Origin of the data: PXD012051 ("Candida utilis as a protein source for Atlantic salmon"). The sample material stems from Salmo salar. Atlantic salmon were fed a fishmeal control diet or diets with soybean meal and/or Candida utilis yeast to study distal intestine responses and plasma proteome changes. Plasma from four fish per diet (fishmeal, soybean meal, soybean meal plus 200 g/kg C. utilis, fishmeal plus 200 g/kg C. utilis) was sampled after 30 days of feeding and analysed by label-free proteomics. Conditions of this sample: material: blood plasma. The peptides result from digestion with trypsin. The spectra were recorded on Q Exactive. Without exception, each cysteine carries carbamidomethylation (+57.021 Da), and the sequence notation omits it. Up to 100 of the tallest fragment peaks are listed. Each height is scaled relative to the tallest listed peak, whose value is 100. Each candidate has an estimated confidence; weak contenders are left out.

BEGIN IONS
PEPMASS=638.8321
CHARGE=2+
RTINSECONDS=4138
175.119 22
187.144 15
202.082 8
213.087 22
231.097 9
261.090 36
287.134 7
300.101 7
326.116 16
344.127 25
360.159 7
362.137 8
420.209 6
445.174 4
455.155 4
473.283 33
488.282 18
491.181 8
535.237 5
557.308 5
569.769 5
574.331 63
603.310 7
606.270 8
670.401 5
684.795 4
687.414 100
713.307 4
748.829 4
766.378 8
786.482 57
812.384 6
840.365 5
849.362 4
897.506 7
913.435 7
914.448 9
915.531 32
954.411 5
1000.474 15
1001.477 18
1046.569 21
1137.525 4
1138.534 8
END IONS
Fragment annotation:
175.12,y1
473.28,y4
574.33,y5
687.41,y6
786.48,y7
915.53,y8
1046.57,y9
231.10,b2
362.14,b3
491.18,b4
557.31,y5-NH3
213.09,b2-H2O
344.13,b3-H2O
261.09,ME internal
287.13,TGQ internal
360.16,MEV internal
Best match: ETMEVLTGQIR - high
Mods: none | Elemental formula: C53H93N15O19S | Theoretical neutral mass: 1275.6493 Da | Mass error: +0.3 ppm | Protein match: Sex hormone-binding globulin (shbg, A0A1S3N6W1) | Neutral mass: 1275.650 Da